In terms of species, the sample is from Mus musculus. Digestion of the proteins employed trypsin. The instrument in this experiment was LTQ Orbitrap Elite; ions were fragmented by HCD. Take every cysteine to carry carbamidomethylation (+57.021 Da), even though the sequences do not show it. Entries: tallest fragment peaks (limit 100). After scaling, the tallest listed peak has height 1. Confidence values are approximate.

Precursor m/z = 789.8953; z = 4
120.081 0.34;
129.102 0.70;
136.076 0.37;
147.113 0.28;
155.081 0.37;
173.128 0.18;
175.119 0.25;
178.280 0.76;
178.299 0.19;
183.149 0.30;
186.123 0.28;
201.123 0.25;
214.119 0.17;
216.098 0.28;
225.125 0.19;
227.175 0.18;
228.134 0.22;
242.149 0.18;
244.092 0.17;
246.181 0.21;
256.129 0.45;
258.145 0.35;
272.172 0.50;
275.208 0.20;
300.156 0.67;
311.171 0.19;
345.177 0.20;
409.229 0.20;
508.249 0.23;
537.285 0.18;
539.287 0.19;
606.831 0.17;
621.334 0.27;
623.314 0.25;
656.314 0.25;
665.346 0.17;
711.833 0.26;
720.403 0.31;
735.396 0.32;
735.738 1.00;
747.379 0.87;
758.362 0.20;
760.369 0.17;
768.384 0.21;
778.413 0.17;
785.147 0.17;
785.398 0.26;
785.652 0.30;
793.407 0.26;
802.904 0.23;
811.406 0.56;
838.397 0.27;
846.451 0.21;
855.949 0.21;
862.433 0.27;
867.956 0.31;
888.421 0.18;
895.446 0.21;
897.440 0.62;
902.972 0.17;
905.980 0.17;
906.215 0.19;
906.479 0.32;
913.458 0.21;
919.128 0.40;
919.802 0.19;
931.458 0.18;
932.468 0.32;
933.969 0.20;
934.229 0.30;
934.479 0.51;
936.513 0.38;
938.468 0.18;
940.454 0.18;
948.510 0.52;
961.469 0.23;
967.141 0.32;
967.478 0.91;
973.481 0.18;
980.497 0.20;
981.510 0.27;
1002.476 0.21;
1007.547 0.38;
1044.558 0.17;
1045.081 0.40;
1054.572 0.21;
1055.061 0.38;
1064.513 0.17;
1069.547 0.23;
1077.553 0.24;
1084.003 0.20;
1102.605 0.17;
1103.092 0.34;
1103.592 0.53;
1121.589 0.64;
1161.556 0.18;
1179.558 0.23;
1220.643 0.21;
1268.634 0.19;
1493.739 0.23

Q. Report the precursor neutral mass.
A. The expression (m/z − 1.00728) × 4 evaluates to 3155.552 Da.

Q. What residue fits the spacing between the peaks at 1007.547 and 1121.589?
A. A residue mass of 114.043, that of asparagine (N), matches the observed gap of 114.042.

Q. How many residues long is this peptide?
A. Peptide length = 29 residues.

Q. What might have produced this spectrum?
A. {"SGLSQVNQHDIDQLQSDAVNAFGESLQKK": 0.99}

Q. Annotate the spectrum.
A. 147.113 (y1); 275.208 (y2); 936.513 (y8); 1007.547 (y9); 1121.589 (y10); 1220.643 (y11); 1493.739 (y14); 747.379 (y14++); 811.406 (y15++); 867.956 (y16++); 862.433 (y23+++); 895.446 (y24+++); 967.141 (y26+++); 258.145 (b3); 345.177 (b4); 1179.558 (b11); 711.833 (b13++); 768.384 (b14++); 129.102 (y1-H2O); 1103.592 (y10-H2O); 802.904 (y15-NH3++); 980.497 (y18-H2O++); 1161.556 (b11-H2O); 785.398 (parent-H2O++++); 785.652 (parent-NH3++++); 120.081 (imm F); 967.478 (y26+++ isotope)
Likely also present: HEQILVLDPPSDLKFKGPFTDVVTTNLK (4+), giving 508.249 (b4); 621.334 (b5); 720.403 (b6); 948.510 (b8)